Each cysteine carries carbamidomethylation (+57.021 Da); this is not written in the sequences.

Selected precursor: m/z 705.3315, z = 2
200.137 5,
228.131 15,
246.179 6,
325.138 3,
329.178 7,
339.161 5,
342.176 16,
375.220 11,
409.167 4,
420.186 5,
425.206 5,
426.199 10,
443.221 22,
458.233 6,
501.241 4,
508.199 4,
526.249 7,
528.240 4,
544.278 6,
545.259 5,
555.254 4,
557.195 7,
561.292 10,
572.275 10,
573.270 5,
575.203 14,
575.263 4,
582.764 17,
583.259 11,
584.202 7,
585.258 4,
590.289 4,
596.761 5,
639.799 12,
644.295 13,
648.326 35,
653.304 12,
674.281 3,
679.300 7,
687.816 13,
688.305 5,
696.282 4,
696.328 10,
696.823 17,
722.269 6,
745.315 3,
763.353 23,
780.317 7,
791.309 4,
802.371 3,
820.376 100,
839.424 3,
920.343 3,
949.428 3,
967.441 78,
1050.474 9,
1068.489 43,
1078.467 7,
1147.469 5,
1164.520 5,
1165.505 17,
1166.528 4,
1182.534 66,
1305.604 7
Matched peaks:
246.179: y(2)
375.220: y(3)
561.292: y(4)
648.326: y(5)
763.353: y(6)
820.376: y(7)
967.441: y(8)
1068.489: y(9)
1182.534: y(10)
228.131: b(2)
342.176: b(3)
443.221: b(4)
590.289: b(5)
544.278: y(4)-NH3
802.371: y(7)-H2O
949.428: y(8)-H2O
1050.474: y(9)-H2O
1164.520: y(10)-H2O
1165.505: y(10)-NH3
582.764: y(10)-H2O^2
583.259: y(10)-NH3^2
639.799: y(11)-NH3^2
425.206: b(4)-H2O
426.199: b(4)-NH3
572.275: b(5)-H2O
573.270: b(5)-NH3
745.315: b(7)-NH3
1147.469: b(10)-NH3
200.137: a(2)
696.328: precursor-H2O^2
696.823: precursor-NH3^2
329.178: internal LNT
420.186: internal NTFG
Candidate sequences:
1. NLNTFGDSWEVK - 0.99
Formula: C63H92N16O21
Mass error: -9.8 ppm
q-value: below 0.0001
Precursor neutral mass: 1408.648 Da
Order not shown by the fragments: N1-L2, V11-K12

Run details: Sample conditions: organism: Macaca fascicularis; material: sperm. The enzyme used for digestion was trypsin. Run on timsTOF Pro.